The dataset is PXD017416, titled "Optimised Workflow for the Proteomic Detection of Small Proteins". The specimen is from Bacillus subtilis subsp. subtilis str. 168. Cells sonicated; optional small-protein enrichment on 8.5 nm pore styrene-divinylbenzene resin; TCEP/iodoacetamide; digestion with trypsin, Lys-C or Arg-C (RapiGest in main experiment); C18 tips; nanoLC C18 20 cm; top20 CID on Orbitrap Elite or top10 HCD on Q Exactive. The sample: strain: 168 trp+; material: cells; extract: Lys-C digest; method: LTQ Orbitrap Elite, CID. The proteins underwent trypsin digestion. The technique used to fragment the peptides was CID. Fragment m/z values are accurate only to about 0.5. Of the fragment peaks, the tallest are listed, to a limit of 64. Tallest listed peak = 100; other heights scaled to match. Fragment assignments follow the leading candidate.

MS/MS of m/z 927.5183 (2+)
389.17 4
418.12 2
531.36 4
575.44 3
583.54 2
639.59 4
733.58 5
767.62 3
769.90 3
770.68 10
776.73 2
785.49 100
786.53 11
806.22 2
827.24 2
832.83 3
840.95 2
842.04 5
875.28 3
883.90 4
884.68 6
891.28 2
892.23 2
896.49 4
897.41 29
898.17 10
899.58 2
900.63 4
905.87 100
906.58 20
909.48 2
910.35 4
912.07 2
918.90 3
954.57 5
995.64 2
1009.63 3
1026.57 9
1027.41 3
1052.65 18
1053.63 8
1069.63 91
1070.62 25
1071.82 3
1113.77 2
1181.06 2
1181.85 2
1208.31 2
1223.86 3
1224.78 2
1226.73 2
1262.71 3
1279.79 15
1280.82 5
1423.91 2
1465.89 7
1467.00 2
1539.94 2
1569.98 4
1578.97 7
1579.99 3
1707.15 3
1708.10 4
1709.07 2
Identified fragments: y3+ (389.17) | y4+ (575.44) | y6+ (785.49) | y6+ isotope (786.53) | y14++ (842.04) | y7+ (900.63) | b8+ (954.57) | y8-H2O+ (995.64) | b9-NH3+ or y9-H2O+ (1052.65) | b9+ (1069.63) | y9+ (1070.62) | y9+ isotope (1071.82) | y10+ (1226.73) | b11-NH3+ (1262.71) | b11+ (1279.79) | b11+ isotope (1280.82) | b12+ (1465.89) | b12+ isotope (1467.00) | y13+ (1569.98) | b13+ (1578.97) | b13+ isotope (1579.99) | b14+ (1708.10) | b14+ isotope (1709.07)
Proposed peptides:
- [Carbamyl]-QLPFVRGLDPLWIEK (0.90)
PTMs: carbamylation on the N-terminus | Calculated monoisotopic mass: 1853.0200 Da | Error: +1.1 ppm | Intensity explained: 54% | Backbone bonds with an ion: 10 of 14 | Precursor neutral mass: 1853.022 Da